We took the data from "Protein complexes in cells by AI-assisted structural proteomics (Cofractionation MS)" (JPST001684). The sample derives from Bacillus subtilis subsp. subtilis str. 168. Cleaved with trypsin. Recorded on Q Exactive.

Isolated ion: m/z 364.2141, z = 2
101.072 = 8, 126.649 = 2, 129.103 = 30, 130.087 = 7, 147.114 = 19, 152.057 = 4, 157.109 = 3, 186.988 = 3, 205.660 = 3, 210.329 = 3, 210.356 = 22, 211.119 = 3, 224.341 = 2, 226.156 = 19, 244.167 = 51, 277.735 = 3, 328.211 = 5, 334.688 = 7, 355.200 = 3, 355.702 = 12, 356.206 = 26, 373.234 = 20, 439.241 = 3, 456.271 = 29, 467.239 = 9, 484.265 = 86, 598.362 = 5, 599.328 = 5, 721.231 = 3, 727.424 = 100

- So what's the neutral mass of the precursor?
  The value is 726.414 Da, the product of (m/z − 1.00728) and 2.

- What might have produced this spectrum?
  {"RAGAQPK": 0.85}

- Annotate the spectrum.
  147.114 y1+, 244.167 y2+, 356.206 b4+, 484.265 b5+, 129.103 y1-H2O+, 130.087 y1-NH3+, 226.156 y2-H2O+, 355.200 y3-NH3+, 211.119 b2-NH3+, 467.239 b5-NH3+, 328.211 a4+, 456.271 a5+, 355.702 p-NH3++, 727.424 p+, 101.072 Q immonium

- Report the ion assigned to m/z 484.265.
  Ion b5+ is the peak at m/z 484.265: the first 5 residues (RAGAQ), charge 1+.

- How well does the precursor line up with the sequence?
  Against the calculated m/z of 364.2141, the error is 0.0 ppm.